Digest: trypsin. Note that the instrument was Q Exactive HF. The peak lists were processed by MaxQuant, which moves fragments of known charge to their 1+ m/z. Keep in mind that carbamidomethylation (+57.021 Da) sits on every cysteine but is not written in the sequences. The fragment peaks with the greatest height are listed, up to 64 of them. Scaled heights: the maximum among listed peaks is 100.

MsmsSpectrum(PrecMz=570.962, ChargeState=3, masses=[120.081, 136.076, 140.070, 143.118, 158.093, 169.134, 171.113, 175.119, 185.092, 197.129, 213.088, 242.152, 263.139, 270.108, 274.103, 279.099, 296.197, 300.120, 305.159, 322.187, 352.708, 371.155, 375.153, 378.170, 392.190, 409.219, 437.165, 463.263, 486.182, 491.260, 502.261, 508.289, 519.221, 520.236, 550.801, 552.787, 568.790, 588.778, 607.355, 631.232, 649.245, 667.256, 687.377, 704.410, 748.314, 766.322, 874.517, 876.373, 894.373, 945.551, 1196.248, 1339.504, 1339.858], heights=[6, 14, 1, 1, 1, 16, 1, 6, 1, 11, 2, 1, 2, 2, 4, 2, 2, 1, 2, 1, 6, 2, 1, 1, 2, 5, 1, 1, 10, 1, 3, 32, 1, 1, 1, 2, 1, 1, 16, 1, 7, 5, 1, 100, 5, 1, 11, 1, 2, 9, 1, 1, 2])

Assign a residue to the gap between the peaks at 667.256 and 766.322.
A residue mass of 99.068, that of valine (V), matches the observed gap of 99.066.

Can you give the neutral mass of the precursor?
Evaluating 3 × (m/z − 1.00728) gives 1709.864 Da.

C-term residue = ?
R = arginine.

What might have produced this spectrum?
ETSADYVAGLPVVSFR
Confidence: almost certain

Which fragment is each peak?
120.081 Imm-F | 136.076 Imm-Y | 143.118 internal VA-CO | 158.093 y1-NH3 | 169.134 internal PV-CO | 171.113 internal VA | 175.119 y1 | 197.129 internal PV | 213.088 b2-H2O | 242.152 internal AGL | 263.139 internal YV | 274.103 internal SAD | 279.099 internal DY | 296.197 internal PVV | 300.120 b3-H2O | 305.159 y2-NH3 | 322.187 y2 | 352.708 y6^2 | 371.155 b4-H2O | 375.153 internal TSAD | 392.190 y3-NH3 | 409.219 y3 | 437.165 internal SADY | 486.182 b5-H2O | 491.260 y4-NH3 | 508.289 y4 | 607.355 y5 | 649.245 b6-H2O | 667.256 b6 | 687.377 y6-NH3 | 704.410 y6 | 748.314 b7-H2O | 766.322 b7 | 874.517 y8 | 876.373 b9-H2O | 945.551 y9

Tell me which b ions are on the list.
b6 and b7.